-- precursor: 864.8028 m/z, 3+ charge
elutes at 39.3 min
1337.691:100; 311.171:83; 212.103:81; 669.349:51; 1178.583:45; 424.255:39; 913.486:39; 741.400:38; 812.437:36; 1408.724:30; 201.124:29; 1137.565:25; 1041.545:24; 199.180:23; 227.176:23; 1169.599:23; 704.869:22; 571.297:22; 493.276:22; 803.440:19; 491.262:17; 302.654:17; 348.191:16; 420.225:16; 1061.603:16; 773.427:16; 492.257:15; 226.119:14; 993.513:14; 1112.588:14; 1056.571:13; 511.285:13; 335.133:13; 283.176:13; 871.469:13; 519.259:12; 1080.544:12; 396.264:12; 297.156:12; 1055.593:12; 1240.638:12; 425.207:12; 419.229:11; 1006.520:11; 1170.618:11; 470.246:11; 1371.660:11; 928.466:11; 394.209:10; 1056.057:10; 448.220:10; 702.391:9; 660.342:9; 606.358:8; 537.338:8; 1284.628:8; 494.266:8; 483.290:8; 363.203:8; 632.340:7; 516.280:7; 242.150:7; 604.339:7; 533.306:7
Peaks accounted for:
470.246 y4
571.297 y5 +T
741.400 y7 +GL
812.437 y8 +A
913.486 y9 +T
1041.545 y10 +Q
1112.588 y11 +A
1169.599 y12 +G
1240.638 y13 +A
1337.691 y14 +P
669.349 y14 2+
1408.724 y15 +A
704.869 y15 2+
928.466 y20 2+
201.124 b2 +SL
511.285 b5 +PNV
660.342 y14-H2O 2+
394.209 b4-H2O
493.276 b5-H2O
494.266 b5-NH3
606.358 b6-H2O
483.290 a5
199.180 internal IL-CO
212.103 internal PN
226.119 internal PAG
227.176 internal IL
242.150 internal GIA
297.156 internal APAG
311.171 internal PNV
335.133 internal GGYG
424.255 internal LPNV
537.338 internal PNVIL
Proposed sequence: SLPNVILGGYGIAPAGAQTAGLTGTHR (very strong)
Chemical formula: C114H186N34O35
Calculated monoisotopic mass: 2591.3820 Da
Precursor mass error: +1.8 ppm
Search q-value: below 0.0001
Species: Echinococcus multilocularis
Measured neutral mass: 2591.387 Da

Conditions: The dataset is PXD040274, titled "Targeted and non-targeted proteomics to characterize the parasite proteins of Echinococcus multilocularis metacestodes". Sampled organism(s): Echinococcus multilocularis. Recorded for this sample: material: metacestode vesicle tissue; method: nanoLC C18, Q Exactive, data-dependent label-free. Protein cleavage by trypsin. The peptide ions were fragmented by HCD.